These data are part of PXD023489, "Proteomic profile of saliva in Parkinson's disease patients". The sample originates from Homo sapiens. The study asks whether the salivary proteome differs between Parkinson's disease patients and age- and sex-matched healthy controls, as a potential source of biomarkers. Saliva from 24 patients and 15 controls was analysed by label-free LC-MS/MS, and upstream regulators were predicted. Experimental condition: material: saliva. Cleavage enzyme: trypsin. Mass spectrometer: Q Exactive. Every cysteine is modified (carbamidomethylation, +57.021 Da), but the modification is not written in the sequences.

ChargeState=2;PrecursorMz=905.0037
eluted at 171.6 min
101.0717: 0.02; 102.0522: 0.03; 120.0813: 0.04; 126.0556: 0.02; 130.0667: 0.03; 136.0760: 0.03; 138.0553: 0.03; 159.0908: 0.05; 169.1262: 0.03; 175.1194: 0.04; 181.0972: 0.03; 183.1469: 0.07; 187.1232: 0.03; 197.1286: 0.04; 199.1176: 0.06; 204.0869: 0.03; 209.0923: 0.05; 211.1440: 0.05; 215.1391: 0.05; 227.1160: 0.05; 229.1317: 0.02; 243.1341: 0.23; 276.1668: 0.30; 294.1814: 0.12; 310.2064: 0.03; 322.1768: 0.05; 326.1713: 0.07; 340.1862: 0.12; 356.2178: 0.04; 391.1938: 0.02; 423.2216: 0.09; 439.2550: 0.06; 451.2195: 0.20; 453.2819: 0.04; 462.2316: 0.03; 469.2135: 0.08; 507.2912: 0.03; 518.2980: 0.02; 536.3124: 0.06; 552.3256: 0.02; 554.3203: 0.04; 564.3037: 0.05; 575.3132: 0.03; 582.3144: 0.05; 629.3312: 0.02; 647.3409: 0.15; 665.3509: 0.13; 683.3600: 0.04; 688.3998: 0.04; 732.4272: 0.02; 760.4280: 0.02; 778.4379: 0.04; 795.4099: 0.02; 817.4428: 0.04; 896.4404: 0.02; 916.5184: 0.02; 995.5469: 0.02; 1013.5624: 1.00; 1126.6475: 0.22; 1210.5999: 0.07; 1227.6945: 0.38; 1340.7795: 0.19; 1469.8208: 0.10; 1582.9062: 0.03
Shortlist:
1. EPLELTLPVELLADTR	99%
Modified residues: none
Calculated mass: 1807.9931 Da
Mass error: -0.2 ppm
Bond coverage: 14 of 15
Species: Homo sapiens
Identified fragments:
175.1194 y1
276.1668 y2
391.1938 y3
462.2316 y4
575.3132 y5
688.3998 y6
817.4428 y7
916.5184 y8
1013.5624 y9
1126.6475 y10
1227.6945 y11
1340.7795 y12
1469.8208 y13
1582.9062 y14
340.1862 b3
582.3144 b5
683.3600 b6
995.5469 y9-H2O
209.0923 b2-H2O
322.1768 b3-H2O
451.2195 b4-H2O
564.3037 b5-H2O
665.3509 b6-H2O
778.4379 b7-H2O
554.3203 a5
197.1286 int. PV
211.1440 int. PL
215.1391 int. LT
243.1341 int. LE
326.1713 int. PVE
356.2178 int. LEL
439.2550 int. LPVE